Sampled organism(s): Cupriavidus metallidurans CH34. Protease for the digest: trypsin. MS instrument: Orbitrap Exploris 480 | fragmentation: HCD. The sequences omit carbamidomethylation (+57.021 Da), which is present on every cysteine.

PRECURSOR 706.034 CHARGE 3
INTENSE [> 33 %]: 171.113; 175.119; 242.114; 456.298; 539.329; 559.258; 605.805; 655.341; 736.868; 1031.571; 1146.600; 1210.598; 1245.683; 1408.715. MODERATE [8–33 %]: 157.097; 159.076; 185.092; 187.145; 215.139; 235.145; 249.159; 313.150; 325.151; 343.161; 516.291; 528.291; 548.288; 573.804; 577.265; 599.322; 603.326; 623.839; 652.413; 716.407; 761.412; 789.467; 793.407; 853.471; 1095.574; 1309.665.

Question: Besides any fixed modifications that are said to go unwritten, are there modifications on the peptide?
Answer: Yes. What should be reported: oxidation on M16.

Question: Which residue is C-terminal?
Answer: Arginine, written R.

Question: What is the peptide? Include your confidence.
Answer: AVTGTTLYVDGGQHLM(+15.99)PLAR
Est. probability: 99%
Alternatives: n/a

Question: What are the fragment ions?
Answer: 171.11 [b2]; 456.30 [y4]; 1146.60 [y11-CH4SO]; 736.87 [y13(2+)]; 175.12 [y1]; 655.34 [y12(2+)]; 605.81 [y11(2+)]; 1210.60 [y11]; 539.33 [y5-CH4SO]; 1031.57 [y10-CH4SO]; 652.41 [y6-CH4SO]; 548.29 [y10(2+)]; 159.08 [int. TG]; 215.14 [int. TL]; 789.47 [y7-CH4SO]; 603.33 [y5]; 853.47 [y7]; 516.29 [y10-CH4SO(2+)]; 1095.57 [y10]; 716.41 [y6]; 1309.67 [y12]; 573.80 [y11-CH4SO(2+)]; 187.15 [int. TL-CO]; 761.41 [y14-CH4SO(2+)]; 793.41 [y14(2+)]